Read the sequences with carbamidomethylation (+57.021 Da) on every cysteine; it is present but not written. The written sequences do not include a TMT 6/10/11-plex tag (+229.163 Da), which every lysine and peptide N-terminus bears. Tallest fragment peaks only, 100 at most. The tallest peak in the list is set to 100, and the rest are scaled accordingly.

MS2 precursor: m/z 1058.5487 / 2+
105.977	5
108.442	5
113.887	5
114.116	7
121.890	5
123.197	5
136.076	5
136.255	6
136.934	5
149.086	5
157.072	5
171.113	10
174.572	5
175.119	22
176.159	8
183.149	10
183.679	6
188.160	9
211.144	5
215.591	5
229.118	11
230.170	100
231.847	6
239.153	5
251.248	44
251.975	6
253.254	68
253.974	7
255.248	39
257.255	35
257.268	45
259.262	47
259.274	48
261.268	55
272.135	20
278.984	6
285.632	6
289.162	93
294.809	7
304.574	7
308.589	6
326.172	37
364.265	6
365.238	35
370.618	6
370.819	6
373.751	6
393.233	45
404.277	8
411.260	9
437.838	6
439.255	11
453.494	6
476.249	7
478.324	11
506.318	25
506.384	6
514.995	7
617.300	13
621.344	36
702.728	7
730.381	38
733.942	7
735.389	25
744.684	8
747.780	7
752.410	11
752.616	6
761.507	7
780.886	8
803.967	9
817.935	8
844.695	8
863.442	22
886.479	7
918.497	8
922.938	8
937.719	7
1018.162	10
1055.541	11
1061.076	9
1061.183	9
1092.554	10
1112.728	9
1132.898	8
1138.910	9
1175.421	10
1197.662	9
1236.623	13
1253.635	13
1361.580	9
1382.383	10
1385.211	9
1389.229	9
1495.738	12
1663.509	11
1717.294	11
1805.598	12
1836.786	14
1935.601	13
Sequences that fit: {"YIN[Deamidated]NQPTPIDIVNN[Deamidated]NR": "95%"}
PTMs: deamidation on N3 and deamidation on N14; Measured neutral mass: 2115.083 Da; Order not shown by the fragments: P6-T7, P8-D10, V12-N14
Peak identities: intact tag (230.17), y2+ (289.16), b1+ (393.23), y6+ (730.38), internal-PID (326.17), b3+ (621.34), a1+ (365.24), b4+ (735.39), b2+ (506.32), b5+ (863.44), y1+ (175.12), y2-NH3+ (272.14), y11-NH3+ (1236.62), y5+ (617.30), y11+ (1253.64), y13+ (1495.74), internal-PIDI (439.26), a2+ (478.32), y9+ (1055.54), Y immonium (136.08)

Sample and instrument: This one is from Mytilus galloprovincialis. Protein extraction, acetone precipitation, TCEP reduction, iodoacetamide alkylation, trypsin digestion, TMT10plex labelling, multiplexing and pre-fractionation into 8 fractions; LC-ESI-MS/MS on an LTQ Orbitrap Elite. Sample conditions: material: oocytes; multiplexed conditions: seawater control, DMSO 1.5 M, ethylene glycol 1.5 M, each cryoprotectant with flash freezing or monitored slow freezing; fraction: 3. Digestion of the proteins employed trypsin. MS/MS acquired on LTQ Orbitrap Elite.